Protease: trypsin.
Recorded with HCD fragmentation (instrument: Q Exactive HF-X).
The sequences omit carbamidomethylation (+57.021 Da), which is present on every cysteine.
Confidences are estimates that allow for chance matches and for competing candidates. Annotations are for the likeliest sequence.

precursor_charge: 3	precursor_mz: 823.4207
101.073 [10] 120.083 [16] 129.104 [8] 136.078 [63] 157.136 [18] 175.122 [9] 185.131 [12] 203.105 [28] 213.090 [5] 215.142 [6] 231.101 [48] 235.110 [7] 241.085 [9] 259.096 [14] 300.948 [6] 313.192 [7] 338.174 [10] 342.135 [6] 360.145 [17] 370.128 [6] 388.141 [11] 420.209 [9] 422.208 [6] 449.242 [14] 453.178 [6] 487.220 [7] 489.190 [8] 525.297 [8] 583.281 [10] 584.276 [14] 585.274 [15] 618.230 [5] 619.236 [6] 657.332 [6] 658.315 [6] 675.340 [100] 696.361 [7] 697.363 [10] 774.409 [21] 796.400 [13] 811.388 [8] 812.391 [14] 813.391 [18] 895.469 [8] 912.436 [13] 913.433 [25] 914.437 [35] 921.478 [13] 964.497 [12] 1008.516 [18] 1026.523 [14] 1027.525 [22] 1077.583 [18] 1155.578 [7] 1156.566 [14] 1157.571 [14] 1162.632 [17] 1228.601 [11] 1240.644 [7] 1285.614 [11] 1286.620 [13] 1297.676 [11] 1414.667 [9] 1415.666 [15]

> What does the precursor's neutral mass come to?
2467.240 Da, calculated as (m/z − 1.00728) × 3.

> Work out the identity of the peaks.
y4+ 449.24
y6+ 675.34
y6++ 338.17
y7+ 774.41
y8+ 921.48
y9+ 1008.52
y11+ 1228.60
b2+ 185.13
b3+ 313.19
b9+ 964.50
b10+ 1077.58
b11+ 1240.64
b12+ 1297.68
y1-H2O+ 129.10
y6-H2O+ 657.33
y6-NH3+ 658.32
b7-NH3+ 696.36
a2+ 157.14
Imm-Q 101.07
Imm-F 120.08
Imm-Y 136.08

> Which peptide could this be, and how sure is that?
ALQSVVDHNIYGYSFVPESTNK (0.99)

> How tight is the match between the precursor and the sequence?
Theoretical m/z 823.4079; mass error +15.5 ppm.